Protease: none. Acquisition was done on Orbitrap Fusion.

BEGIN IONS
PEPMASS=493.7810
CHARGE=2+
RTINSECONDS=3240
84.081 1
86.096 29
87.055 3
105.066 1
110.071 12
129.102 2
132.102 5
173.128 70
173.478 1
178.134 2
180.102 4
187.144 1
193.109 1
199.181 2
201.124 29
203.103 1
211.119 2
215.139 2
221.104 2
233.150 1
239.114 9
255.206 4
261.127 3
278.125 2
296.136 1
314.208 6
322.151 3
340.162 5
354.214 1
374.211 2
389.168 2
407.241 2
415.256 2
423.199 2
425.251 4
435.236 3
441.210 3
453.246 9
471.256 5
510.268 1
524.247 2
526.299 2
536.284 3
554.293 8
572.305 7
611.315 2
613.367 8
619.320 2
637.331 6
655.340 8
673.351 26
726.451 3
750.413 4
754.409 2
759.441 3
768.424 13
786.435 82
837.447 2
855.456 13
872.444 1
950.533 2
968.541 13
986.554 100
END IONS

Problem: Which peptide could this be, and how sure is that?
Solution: SILTTHTTL 0.99

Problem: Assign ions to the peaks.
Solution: Imm-L/I = 86.096, Imm-H = 110.071, y1 = 132.102, a2 = 173.128, b2 = 201.124, int(TT) = 203.103, int(TH-CO) = 211.119, y2-H2O = 215.139, int(TH-H2O) = 221.104, y2 = 233.150, int(TH) = 239.114, b3 = 314.208, int(TTH-H2O) = 322.151, int(TTH) = 340.162, b4 = 415.256, int(TTHT) = 441.210, y4-H2O = 453.246, y4 = 471.256, y5-H2O = 554.293, y5 = 572.305, y6-H2O = 655.340, y6 = 673.351, b7 = 754.409, y7-H2O = 768.424, y7 = 786.435, b8-H2O = 837.447, b8 = 855.456, p = 986.554